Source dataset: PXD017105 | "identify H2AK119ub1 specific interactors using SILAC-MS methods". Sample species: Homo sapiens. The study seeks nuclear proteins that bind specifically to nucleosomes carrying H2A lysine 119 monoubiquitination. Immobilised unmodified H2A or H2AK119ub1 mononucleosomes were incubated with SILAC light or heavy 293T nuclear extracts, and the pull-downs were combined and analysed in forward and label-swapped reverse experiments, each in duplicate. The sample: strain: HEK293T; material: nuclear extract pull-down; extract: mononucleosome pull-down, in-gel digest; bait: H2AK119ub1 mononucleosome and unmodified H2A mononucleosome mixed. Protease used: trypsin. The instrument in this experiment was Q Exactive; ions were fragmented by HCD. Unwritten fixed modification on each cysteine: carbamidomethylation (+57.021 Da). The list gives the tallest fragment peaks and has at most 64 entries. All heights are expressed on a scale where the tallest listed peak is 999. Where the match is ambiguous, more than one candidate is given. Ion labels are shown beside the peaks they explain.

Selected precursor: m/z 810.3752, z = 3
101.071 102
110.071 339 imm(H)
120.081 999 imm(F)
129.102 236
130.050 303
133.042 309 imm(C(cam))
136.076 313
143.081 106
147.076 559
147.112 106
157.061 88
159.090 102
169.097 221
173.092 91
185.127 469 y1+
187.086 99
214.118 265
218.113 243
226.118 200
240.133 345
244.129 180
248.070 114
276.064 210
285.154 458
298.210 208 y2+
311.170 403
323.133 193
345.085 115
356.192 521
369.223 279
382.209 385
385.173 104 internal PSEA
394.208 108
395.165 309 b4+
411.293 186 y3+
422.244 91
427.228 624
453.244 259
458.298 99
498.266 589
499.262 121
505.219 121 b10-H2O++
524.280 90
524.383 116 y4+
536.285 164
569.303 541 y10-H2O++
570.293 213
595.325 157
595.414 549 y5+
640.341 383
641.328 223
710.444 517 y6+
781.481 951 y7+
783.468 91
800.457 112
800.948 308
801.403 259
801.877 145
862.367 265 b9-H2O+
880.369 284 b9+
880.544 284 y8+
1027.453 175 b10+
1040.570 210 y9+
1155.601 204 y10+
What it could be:
1. DAAHPSEATFSCDCVADALILR[+10.0083]	0.99
Modifications: a heavy SILAC label on R22
Molecular formula: C95[13C]6H159N25[15N]4O36S2
Calculated mass: 2428.1027 Da
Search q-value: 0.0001
From protein: Non-homologous end-joining factor 1 (NHEJ1, Q9H9Q4)
Location: 86-107
Residues whose order the peaks leave open: D1-H4, P5-T9, S11-C12